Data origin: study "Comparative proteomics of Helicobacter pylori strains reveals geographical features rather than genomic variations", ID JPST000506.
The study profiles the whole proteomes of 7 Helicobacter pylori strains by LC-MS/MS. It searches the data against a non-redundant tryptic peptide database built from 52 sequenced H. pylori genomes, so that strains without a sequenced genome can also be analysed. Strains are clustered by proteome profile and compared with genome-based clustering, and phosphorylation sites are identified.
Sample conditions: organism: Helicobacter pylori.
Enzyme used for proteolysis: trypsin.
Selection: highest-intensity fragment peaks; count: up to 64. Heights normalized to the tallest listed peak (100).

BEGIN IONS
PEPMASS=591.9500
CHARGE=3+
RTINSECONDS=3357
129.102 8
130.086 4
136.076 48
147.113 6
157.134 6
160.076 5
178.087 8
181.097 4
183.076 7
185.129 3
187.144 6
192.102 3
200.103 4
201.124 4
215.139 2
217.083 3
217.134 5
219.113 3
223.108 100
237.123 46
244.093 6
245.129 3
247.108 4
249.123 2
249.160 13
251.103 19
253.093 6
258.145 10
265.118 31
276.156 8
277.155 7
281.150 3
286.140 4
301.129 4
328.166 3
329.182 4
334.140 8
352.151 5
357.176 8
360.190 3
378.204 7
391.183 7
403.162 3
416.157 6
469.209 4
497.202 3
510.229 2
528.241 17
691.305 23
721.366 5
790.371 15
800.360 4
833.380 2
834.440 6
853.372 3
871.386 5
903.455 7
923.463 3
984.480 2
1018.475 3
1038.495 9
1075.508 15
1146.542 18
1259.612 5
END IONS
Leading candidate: SYTYLAGDIVYHDEK
ID confidence: 0.99
Modifications: none; Chemical formula: C81H116N18O27; Theoretical neutral mass: 1772.8257 Da; Precursor mass error: +1.4 ppm; Backbone bonds with an ion: 13 of 14; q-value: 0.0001; Observed mass: 1772.828 Da
Ions assigned:
147.113 y(1)
276.156 y(2)
391.183 y(3)
528.241 y(4)
691.305 y(5)
790.371 y(6)
903.455 y(7)
1018.475 y(8)
1075.508 y(9)
1146.542 y(10)
1259.612 y(11)
251.103 b(2)
352.151 b(3)
871.386 b(8)
984.480 b(9)
129.102 y(1)-H2O
130.086 y(1)-NH3
258.145 y(2)-H2O
510.229 y(4)-H2O
334.140 b(3)-H2O
497.202 b(4)-H2O
853.372 b(8)-H2O
223.108 a(2)
157.134 int. LA-CO
185.129 int. LA
237.123 int. YT-CO
244.093 int. AGD
247.108 int. YT-H2O
249.160 int. YL-CO
253.093 int. HD
265.118 int. YT
277.155 int. YL
286.140 int. GDI
301.129 int. YH
357.176 int. LAGD
360.190 int. TYL-H2O
378.204 int. TYL
416.157 int. YHD
136.076 imm. Y